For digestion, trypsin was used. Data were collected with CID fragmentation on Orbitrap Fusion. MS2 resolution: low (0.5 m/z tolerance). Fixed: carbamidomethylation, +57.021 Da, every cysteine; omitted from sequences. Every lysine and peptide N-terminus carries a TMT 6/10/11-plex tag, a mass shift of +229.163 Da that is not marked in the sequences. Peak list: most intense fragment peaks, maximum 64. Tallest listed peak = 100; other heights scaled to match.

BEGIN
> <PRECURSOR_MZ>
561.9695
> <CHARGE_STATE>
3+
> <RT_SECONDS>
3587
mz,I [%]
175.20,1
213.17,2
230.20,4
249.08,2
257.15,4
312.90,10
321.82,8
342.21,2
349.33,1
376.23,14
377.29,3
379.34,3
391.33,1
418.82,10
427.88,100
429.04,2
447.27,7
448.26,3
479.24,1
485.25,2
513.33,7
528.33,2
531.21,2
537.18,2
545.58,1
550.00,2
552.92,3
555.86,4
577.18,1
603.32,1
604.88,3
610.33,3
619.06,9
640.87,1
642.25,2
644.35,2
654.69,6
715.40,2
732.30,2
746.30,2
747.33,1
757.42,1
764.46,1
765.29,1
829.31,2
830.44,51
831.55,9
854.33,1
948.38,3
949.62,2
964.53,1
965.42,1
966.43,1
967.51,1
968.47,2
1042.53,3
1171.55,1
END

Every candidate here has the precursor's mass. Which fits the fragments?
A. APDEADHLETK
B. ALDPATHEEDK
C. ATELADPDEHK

Candidate C, ATELADPDEHK. Looking at matched b and y ions, we get 8 for A, 2 for B and 18 for C.

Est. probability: 99%
Peak labels:
- 257.15: y2++
- 312.90: y3-H2O++
- 321.82: y3++
- 376.23: y1+
- 377.29: y1+ M+1
- 418.82: y5-H2O++
- 427.88: y5++
- 485.25: y6++
- 531.21: b3+
- 644.35: b4+
- 654.69: b10++
- 715.40: b5+
- 830.44: b6+
- 831.55: b6+ M+1
- 1042.53: b8+
- 1171.55: b9+